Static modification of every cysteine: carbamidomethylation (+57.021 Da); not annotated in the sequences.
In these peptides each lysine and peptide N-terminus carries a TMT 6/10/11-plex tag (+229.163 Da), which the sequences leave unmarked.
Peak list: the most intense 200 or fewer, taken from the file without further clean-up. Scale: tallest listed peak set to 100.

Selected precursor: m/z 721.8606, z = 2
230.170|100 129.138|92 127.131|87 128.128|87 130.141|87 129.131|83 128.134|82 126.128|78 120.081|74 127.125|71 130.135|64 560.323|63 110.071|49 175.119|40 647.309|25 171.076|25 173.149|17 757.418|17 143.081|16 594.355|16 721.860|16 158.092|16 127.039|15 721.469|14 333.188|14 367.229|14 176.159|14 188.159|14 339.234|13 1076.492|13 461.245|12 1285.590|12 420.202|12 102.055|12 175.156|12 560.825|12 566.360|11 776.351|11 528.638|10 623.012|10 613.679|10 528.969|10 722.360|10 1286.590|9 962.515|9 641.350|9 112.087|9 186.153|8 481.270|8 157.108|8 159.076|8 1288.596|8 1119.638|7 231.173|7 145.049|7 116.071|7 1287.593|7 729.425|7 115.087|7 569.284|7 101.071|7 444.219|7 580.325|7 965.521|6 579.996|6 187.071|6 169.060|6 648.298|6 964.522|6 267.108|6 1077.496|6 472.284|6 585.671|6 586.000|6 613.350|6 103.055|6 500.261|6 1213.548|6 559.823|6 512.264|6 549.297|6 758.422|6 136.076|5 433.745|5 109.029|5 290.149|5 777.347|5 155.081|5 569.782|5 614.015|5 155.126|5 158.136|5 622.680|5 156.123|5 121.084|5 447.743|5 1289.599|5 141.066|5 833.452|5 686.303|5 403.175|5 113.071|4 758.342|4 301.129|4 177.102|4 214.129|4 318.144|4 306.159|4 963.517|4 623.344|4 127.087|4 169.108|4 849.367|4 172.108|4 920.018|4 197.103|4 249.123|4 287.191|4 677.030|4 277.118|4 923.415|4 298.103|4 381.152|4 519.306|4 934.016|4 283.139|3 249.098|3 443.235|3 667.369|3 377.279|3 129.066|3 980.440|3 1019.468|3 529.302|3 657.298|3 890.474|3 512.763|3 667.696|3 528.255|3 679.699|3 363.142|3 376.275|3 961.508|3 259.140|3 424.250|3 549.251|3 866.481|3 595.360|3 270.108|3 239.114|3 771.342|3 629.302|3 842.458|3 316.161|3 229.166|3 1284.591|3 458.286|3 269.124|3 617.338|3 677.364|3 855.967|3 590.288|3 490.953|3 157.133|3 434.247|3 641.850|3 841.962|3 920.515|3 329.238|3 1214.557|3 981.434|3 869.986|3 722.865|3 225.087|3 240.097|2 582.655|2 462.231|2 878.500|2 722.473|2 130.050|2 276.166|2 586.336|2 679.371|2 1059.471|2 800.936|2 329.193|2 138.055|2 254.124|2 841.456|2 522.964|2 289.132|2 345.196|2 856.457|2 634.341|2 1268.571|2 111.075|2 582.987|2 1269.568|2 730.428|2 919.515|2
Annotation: 175.12 [y1], 306.16 [y2], 420.20 [y3], 686.30 [y5], 849.37 [y6], 1019.47 [y8], 1076.49 [y9], 367.23 [b1], 424.25 [b2], 481.27 [b3], 594.36 [b4], 757.42 [b5], 447.74 [b6 2+], 512.26 [b7 2+], 569.28 [b8 2+], 157.11 [y1-H2O], 158.09 [y1-NH3], 289.13 [y2-NH3], 403.18 [y3-NH3], 1059.47 [y9-NH3], 339.23 [a1], 566.36 [a4], 729.43 [a5], 721.86 [precursor 2+], 363.14 [int HEN-H2O], 381.15 [int HEN], 102.06 [imm E], 110.07 [imm H], 112.09 [imm R-NH3], 136.08 [imm Y], 230.17 [whole tag], 126.13 [tag reporter], 127.13 [tag reporter], 127.13 [tag reporter], 128.13 [tag reporter], 128.13 [tag reporter], 129.13 [tag reporter], 129.14 [tag reporter], 130.14 [tag reporter], 130.14 [tag reporter], 111.08 [imm H isotope], 231.17 [whole tag isotope], 512.76 [b7 2+ isotope], 569.78 [b8 2+ isotope], 595.36 [b4 isotope], 722.36 [precursor 2+ isotope], 722.87 [precursor 2+ 2nd isotope], 730.43 [a5 isotope], 758.42 [b5 isotope], 1077.50 [y9 isotope]
Top candidate: HGGLYHENMR - 0.99
Monoisotopic mass: 1441.7088 Da
Matched intensity: 56%
Bonds covered: 9 of 9
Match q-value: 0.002
From protein: Complement factor H (CFH, P08603)
Taxon: Homo sapiens
Precursor neutral mass: 1441.707 Da

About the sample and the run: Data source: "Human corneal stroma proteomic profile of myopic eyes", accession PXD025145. The origin of the sample is Homo sapiens. The sample: run type: fraction series; material: corneal stroma tissue (surgical lenticule); clinical group: myopia; tmt channels: low myopia (3 pools) and high myopia (3 pools); fraction: fraction 5. The sample was digested using trypsin. Fragment spectra were generated by HCD and measured on Q Exactive.